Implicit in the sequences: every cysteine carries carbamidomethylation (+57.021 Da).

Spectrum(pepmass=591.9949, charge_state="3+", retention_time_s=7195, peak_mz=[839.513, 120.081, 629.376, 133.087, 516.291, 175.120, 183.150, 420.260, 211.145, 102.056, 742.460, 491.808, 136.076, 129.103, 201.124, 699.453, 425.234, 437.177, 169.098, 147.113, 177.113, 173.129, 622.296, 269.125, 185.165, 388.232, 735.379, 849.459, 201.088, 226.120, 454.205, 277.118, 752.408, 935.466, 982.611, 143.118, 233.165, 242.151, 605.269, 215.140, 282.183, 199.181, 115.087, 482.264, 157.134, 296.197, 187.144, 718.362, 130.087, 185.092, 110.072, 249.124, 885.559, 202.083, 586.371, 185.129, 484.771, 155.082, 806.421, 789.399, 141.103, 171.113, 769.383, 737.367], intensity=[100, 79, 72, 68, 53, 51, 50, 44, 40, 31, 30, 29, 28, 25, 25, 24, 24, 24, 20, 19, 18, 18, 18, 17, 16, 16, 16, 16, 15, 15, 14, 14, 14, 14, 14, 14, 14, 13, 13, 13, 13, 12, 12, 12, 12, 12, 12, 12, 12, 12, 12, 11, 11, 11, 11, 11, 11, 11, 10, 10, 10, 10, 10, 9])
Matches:
- AGGPGNPALAEPLIQNVR - very high
PTMs: none
Theoretical neutral mass: 1772.9533 Da
Precursor mass error: +5.4 ppm
Matched intensity: 41%
Cleavages seen: 10 of 17
Protein match: Carbamoyl-phosphate synthase [ammonia], mitochondrial (CPS1, P31327)
Location: 262-279
Protein's organism: Homo sapiens
Precursor neutral mass: 1772.963 Da
Fragment annotation: 102.056 = immonium E, 175.120 = y1, 269.125 = internal PGN, 282.183 = internal PAL, 388.232 = y3, 420.260 = y7++, 437.177 = b6-NH3, 454.205 = b6, 482.264 = internal PALAE, 516.291 = y4, 605.269 = b8-NH3, 622.296 = b8, 629.376 = y5, 718.362 = b9-NH3, 735.379 = b9, 742.460 = y6, 789.399 = b10-NH3, 806.421 = b10, 839.513 = y7, 935.466 = b11

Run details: The sample was taken from Homo sapiens. Tandem mass spectra were obtained by HCD.